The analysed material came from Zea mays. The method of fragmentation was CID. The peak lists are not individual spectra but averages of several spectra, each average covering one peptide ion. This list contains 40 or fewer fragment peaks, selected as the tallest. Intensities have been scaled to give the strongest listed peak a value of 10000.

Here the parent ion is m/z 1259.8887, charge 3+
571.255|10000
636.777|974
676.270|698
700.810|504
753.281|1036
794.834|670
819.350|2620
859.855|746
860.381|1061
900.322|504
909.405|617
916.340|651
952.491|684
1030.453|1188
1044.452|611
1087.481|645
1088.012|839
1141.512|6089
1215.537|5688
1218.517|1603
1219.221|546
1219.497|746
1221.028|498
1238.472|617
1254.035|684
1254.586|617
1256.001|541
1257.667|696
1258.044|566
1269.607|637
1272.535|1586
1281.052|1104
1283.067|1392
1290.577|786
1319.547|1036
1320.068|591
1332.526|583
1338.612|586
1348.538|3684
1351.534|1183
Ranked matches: {"AM(+15.99)SC(+57.02)STVYSTLMPC(+57.02)LPFVQMGGAMPPQPC(+57.02)C(+57.02)GGIR": 0.85}
Mods: oxidation on M2, carbamidomethylation on C4, carbamidomethylation on C14, carbamidomethylation on C29 and carbamidomethylation on C30; Chemical formula: C158H253N43O48S8; Calculated monoisotopic mass: 3776.6444 Da; Explained intensity: 65%; Stretches of unproven order: A1-V7, S9-L11, P13-L15, P16-Q19, M20-G21, G22-A23, P26-Q27, P28-R34
Peak annotations: 571.255 is y10++, 636.777 is y11++, 700.810 is y13++, 753.281 is b7, 794.834 is y15++, 819.350 is y7, 916.340 is b8, 1030.453 is y19++, 1044.452 is y9, 1141.512 is y10, 1215.537 is y22++, 1272.535 is y11, 1281.052 is y23++, 1348.538 is b12